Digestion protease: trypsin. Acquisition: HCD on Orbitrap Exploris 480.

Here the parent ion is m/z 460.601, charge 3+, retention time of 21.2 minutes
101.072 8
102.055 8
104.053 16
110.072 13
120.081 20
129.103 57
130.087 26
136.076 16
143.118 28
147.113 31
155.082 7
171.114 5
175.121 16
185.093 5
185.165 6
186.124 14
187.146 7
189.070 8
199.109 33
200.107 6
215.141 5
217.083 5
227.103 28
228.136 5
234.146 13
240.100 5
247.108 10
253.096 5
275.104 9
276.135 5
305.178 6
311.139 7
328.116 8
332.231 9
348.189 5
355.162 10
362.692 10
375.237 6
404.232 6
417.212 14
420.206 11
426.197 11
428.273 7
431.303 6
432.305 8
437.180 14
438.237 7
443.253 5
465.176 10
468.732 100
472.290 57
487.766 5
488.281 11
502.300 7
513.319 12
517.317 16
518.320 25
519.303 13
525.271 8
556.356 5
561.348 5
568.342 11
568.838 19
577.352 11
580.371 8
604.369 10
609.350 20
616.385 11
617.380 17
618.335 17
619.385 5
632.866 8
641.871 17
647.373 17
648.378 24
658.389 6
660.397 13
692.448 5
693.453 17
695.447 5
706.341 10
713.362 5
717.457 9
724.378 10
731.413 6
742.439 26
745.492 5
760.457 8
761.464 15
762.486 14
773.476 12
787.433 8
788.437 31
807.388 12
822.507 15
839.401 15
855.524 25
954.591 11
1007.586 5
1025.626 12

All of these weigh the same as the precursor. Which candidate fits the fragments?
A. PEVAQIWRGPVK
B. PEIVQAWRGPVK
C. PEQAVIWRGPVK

C fits best. b and y ions that find a matching peak: 8 for A, 6 for B and 13 for C.

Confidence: 99%
Peak identities: Imm-Q (101.072), Imm-E (102.055), y1-18 (129.103), y1-17 (130.087), y1 (147.113), a2 (199.109), b2 (227.103), b3 (355.162), b4 (426.197), y9^2+ (513.319), b5 (525.271), y5 (556.356), y10-17^2+ (568.838), y10^2+ (577.352), y11-18^2+ (632.866), y11^2+ (641.871), y6 (742.439), y7 (855.524), y8 (954.591), y9 (1025.626)